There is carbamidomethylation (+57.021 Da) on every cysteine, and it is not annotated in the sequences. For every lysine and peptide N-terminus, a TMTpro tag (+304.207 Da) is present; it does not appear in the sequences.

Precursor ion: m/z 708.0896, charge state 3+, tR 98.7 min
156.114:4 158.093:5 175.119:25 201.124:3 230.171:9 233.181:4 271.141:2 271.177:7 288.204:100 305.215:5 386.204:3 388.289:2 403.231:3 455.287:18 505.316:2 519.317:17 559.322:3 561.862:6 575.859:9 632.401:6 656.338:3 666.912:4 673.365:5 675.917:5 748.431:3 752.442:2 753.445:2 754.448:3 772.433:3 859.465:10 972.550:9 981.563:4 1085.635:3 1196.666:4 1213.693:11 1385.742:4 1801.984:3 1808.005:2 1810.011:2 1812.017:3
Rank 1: KGDQILSVNGVDLR 99%
Intensity explained: 84%
Protein: Disks large homolog 4 (Dlg4, P31016)
Observed mass: 2121.247 Da
Residues whose order the peaks leave open: G2-D3, G10-V11
Matched peaks: y1-NH3 = 158.093, y1 = 175.119, internal-LS = 201.124, internal-VNG = 271.141, y2-NH3 = 271.177, y2 = 288.204, tag ion = 305.215, y3-NH3 = 386.204, y3 = 403.231, b3^2 = 455.287, b4^2 = 519.317, y5 = 559.322, b5^2 = 575.859, b6^2 = 632.401, y6-NH3 = 656.338, b7-H2O^2 = 666.912, y6 = 673.365, b7^2 = 675.917, y7 = 772.433, y8 = 859.465, y9 = 972.550, y10 = 1085.635, y11-NH3 = 1196.666, y11 = 1213.693, y13 = 1385.742

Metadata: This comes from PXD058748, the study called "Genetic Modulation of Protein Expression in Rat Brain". The sample comes from Rattus norvegicus. Sample conditions: material: whole brain. Digestion: trypsin. Instrument: Orbitrap Fusion (fragmentation by HCD).